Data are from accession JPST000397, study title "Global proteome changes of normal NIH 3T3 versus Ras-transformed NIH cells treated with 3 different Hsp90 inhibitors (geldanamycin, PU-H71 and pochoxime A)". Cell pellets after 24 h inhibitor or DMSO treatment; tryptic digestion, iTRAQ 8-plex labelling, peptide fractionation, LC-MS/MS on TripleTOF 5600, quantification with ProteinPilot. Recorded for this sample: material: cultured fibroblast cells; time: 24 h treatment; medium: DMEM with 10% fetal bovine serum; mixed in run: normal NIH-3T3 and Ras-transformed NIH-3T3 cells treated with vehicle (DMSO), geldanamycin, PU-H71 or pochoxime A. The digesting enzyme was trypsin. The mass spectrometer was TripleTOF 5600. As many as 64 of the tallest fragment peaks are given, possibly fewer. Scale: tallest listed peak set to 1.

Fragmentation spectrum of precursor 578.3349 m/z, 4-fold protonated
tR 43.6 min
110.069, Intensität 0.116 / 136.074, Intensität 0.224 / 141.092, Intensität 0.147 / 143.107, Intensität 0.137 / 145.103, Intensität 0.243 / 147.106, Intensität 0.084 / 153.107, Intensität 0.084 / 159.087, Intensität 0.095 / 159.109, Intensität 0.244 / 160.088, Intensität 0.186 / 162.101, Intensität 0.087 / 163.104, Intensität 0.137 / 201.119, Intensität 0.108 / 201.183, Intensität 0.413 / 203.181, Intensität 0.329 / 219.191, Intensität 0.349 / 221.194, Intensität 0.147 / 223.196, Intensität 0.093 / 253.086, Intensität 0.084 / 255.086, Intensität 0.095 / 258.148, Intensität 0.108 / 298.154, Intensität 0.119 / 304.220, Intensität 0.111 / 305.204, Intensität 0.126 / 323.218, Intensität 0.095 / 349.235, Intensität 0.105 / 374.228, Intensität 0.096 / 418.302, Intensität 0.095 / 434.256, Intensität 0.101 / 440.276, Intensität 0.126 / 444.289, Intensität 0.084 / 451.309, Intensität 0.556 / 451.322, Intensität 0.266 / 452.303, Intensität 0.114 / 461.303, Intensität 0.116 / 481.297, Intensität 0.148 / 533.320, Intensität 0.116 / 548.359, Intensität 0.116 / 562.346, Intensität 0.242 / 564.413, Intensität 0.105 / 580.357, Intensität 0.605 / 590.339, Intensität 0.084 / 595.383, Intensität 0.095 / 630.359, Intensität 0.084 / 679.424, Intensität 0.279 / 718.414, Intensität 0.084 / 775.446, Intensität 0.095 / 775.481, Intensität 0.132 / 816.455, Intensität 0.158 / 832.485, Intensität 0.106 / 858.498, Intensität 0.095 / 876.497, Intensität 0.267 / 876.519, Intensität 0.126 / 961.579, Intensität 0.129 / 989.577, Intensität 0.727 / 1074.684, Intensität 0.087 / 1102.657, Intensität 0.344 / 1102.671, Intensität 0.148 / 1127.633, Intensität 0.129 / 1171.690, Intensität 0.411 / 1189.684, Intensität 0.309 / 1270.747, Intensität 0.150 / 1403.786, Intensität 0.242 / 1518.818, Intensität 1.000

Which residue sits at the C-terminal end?
K (lysine).

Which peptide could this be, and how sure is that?
[+304.2054]-RWQTLLSVDDLVEK[+304.2054] (99%)

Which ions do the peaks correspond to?
* 451.32 = y1
* 562.35 = y2-H2O
* 580.36 = y2
* 630.36 = b2-NH3
* 679.42 = y3
* 775.45 = b3
* 775.48 = y4-NH3
* 816.46 = b11++
* 832.49 = y12++
* 858.50 = b4-H2O
* 876.50 = b4
* 961.58 = a5
* 989.58 = b5
* 1102.67 = b6
* 1171.69 = b7-H2O
* 1189.68 = b7
* 1270.75 = b8-H2O
* 1403.79 = b9
* 1518.82 = b10

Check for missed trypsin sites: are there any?
1, located after R1.

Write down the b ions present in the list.
b3, b4, b5, b6, b7, b9, b10 and b11.